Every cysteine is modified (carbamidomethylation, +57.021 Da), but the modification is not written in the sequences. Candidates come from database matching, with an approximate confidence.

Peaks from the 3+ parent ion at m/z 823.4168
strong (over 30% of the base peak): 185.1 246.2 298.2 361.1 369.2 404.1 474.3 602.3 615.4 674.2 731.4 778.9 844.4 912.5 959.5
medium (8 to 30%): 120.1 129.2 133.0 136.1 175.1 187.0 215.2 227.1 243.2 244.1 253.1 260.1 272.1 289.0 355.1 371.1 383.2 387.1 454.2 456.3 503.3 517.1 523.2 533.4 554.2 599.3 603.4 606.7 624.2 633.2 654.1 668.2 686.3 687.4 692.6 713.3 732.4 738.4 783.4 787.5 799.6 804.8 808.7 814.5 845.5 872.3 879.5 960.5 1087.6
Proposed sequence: IAIIAGEDEPLVCQDIEQIDAR [high, 99%]
Formula: C105H174N28O38S
Precursor mass error: +0.9 ppm
Matched intensity: 47%
Cleavages seen: 14 of 21
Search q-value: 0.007
Precursor neutral mass: 2467.229 Da
Fragment matches:
y1: 175.1
b2: 185.1
y2: 246.2
b3: 298.2
y3: 361.1
y4: 474.3
y5: 602.3
y5 M+1: 603.4
y11^2: 674.2
y6-H2O: 713.3
y6: 731.4
y6 M+1: 732.4
y13^2: 778.9
b8: 783.4
y7: 844.4
y7 M+1: 845.5
b9: 912.5
y8: 959.5
y8 M+1: 960.5
y9: 1087.6

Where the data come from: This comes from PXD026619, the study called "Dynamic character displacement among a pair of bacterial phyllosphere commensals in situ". The study covers Rhizobium sp. Leaf68 and Sphingomonas sp. Leaf257. Enzyme: trypsin. Run on Orbitrap Fusion, fragmented with HCD. Fragments were measured at unit resolution, so match them within 0.5 m/z.